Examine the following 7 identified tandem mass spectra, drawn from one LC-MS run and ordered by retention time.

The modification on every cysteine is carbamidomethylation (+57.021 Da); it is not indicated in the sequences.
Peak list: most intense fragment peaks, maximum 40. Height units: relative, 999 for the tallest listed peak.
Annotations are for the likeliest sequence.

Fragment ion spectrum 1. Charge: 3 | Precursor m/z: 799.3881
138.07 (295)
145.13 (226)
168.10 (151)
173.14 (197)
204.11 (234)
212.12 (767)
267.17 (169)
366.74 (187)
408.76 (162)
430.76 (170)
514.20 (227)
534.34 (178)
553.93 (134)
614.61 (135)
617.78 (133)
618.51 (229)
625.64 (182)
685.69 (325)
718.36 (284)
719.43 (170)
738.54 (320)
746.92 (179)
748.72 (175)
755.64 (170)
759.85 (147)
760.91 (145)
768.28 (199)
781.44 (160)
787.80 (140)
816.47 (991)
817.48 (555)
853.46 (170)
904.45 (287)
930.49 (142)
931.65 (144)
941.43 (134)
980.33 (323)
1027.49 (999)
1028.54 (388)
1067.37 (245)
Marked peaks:
ion	m/z
y6	618.51
y8 +PT	816.47
y8^2+	408.76
y9 +N	930.49
y10 +P	1027.49
y10^2+	514.20
b7	781.44
b9 +AQ	980.33
b10 +S	1067.37
b10^2+	534.34
b14^2+	685.69
b19-18^2+	931.65
y8 13C	817.48
y10 13C	1028.54
Sequences that fit: {"KEHASIDAQSGSGTPNPTTSASPR": 0.90}
Backbone bonds with an ion: 7 of 23; Neutral mass: 2395.142 Da

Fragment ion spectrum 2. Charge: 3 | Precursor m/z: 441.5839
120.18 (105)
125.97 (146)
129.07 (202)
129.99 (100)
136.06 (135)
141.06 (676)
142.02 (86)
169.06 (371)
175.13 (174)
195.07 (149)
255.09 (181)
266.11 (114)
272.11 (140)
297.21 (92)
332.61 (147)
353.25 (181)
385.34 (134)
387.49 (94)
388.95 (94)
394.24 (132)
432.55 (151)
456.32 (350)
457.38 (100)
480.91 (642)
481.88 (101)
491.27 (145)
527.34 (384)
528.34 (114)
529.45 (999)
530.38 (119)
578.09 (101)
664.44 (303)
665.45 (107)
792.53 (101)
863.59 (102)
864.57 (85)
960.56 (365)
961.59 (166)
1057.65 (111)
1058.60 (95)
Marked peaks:
ion	m/z
y1 +R	175.13
y2 +P	272.11
y3 +L	385.34
y4 +A	456.32
y5 +A	527.34
y6 +H	664.44
y6^2+	332.61
y7 +Q	792.53
y8 +A	863.59
y8^2+	432.55
y9 +P	960.56
y9^2+	480.91
y10 +P	1057.65
y10^2+	529.45
y10^3+	353.25
y11^2+ +P	578.09
b2 +PA	169.06
b3 +P	266.11
a2	141.06
y4 13C	457.38
y5 13C	528.34
y6 13C	665.45
y9 13C	961.59
y10 13C	1058.60
Sequences that fit: {"PAPPPAQHAALPR": 0.90}
Backbone bonds with an ion: 11 of 12; Neutral mass: 1321.730 Da

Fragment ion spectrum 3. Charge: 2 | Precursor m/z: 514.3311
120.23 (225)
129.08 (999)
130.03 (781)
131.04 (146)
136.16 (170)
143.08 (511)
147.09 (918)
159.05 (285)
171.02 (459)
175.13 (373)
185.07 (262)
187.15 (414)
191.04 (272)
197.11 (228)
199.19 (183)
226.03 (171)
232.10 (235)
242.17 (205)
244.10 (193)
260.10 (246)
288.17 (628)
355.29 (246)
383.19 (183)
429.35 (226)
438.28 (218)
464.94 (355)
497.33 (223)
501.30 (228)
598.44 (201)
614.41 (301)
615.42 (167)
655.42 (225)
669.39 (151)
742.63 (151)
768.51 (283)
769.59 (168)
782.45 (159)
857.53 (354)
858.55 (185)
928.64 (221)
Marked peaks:
ion	m/z
y1 +K	147.09
y2 +I	260.10
y4 +QL	501.30
y5 +I	614.41
y6 +K	742.63
y7 +D	857.53
y7^2+	429.35
y8 +A	928.64
y8^2+	464.94
b2 +VA	171.02
b6	655.42
b7 +L	768.51
y1-18	129.08
y2-18	242.17
y3-18	355.29
a2	143.08
b7 13C	769.59
y7 13C	858.55
Sequences that fit: {"VADKIQLIK": 0.99}
Backbone bonds with an ion: 8 of 8; Neutral mass: 1026.648 Da

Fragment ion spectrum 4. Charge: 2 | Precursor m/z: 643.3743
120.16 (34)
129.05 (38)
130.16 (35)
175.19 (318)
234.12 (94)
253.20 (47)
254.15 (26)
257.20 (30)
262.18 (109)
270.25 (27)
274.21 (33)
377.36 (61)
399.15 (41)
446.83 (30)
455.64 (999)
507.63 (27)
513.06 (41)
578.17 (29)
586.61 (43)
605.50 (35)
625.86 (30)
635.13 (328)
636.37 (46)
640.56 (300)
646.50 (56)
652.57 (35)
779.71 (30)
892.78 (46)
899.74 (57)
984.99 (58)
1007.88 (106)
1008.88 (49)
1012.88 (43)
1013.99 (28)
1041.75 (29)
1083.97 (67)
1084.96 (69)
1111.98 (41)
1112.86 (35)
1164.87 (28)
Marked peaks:
ion	m/z
y1 +R	175.19
y2 +V	274.21
y6	640.56
y7^2+ +R	399.15
y8^2+ +L	455.64
y9^2+ +D	513.06
y10^2+ +F	586.61
b2 +NF	262.18
b3 +D	377.36
b5 +LR	646.50
b8 +PGV	899.74
b9 +I	1012.88
b10 +V	1111.98
y2-17	257.20
y7-17	779.71
y8-17	892.78
y9-17	1007.88
a2	234.12
Imm-F	120.16
y9-17 13C	1008.88
b9 13C	1013.99
b10 13C	1112.86
Sequences that fit: {"NFDLRPGVIVR": 0.95}
Backbone bonds with an ion: 8 of 10; Neutral mass: 1284.734 Da

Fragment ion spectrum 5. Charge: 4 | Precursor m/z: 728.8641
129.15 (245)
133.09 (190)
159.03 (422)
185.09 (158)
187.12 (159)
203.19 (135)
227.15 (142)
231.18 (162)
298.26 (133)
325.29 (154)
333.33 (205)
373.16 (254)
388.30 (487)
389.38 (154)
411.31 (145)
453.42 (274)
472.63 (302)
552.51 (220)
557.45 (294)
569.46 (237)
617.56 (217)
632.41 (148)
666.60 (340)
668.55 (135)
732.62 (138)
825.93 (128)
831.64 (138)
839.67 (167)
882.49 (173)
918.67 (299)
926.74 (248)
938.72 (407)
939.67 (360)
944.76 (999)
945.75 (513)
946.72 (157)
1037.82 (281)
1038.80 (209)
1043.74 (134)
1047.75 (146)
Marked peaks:
ion	m/z
y4	388.30
y6 +TK	617.56
y7 +D	732.62
y9 +PD	944.76
y10 +V	1043.74
b2 +GE	187.12
b3 +W	373.16
b8	839.67
b17-18^2+ or y9-18	926.74
b9 or y17^2+	938.72
b10 or y19^2+	1037.82
Imm-W	159.03
y4 13C	389.38
y9 13C	945.75
Sequences that fit: {"GEWIKPGAVVIDCGINCVPDDTKPSGK": 0.90}
Backbone bonds with an ion: 8 of 26; Neutral mass: 2911.427 Da

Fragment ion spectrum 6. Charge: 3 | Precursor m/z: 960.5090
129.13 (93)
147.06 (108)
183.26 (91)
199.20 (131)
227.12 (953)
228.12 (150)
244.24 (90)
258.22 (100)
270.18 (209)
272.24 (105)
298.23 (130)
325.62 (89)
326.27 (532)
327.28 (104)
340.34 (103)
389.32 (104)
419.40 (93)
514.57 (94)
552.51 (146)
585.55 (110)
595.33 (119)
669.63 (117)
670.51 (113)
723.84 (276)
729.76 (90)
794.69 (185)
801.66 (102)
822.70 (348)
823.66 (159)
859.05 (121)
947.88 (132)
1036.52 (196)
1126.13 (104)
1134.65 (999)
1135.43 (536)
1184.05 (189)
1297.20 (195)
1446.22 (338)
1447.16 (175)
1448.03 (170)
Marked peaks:
ion	m/z
y3 +LEK	389.32
y4 +Y	552.51
y6 +LE	794.69
y13	1446.22
y13^2+	723.84
y19^2+	1036.52
y22^2+ +VPV	1184.05
b5	514.57
a6	585.55
y1 or a2	147.06
y13 13C	1447.16
Sequences that fit: {"SSLPEVPVTQTSAHPPITSGVLEYLEK": 0.90}
Backbone bonds with an ion: 6 of 26; Neutral mass: 2878.505 Da

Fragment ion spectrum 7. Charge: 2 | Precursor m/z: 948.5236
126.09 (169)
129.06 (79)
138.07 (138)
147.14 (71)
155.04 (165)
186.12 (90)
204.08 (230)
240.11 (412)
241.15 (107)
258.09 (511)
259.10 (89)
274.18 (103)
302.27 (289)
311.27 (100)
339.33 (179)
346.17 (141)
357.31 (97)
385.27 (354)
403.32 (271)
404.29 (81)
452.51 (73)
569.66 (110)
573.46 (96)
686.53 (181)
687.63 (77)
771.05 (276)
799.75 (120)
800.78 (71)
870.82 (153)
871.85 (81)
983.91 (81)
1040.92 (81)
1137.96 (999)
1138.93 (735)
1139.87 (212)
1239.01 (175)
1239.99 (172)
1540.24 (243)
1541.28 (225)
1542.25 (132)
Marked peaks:
ion	m/z
y3 +GNR	346.17
y5 +QV	573.46
y6 +L	686.53
y7 +I	799.75
y8 +A	870.82
y9 +L	983.91
y10 +G	1040.92
y11 +P	1137.96
y11^2+	569.66
y12 +T	1239.01
y15 +PGF	1540.24
b2 +EQ	258.09
b3 +V	357.31
b2-18	240.11
b3-18	339.33
y6 13C	687.63
y7 13C	800.78
y8 13C	871.85
y11 13C	1138.93
y12 13C	1239.99
y15 13C	1541.28
Sequences that fit: {"EQVPGFTPGLAILQVGNR": 0.99}
Backbone bonds with an ion: 11 of 17; Neutral mass: 1895.033 Da

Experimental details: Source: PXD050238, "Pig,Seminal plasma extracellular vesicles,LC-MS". The biological material was derived from Sus scrofa domesticus. Experimental condition: strain: Yorkshire; material: seminal plasma extracellular vesicles; extract: ultracentrifugation-isolated vesicles, urea lysis, FASP trypsin digest. The sample was digested using trypsin. Mass spectrometer Orbitrap Fusion, fragmentation HCD. Fragments were measured at unit resolution, so match them within 0.5 m/z.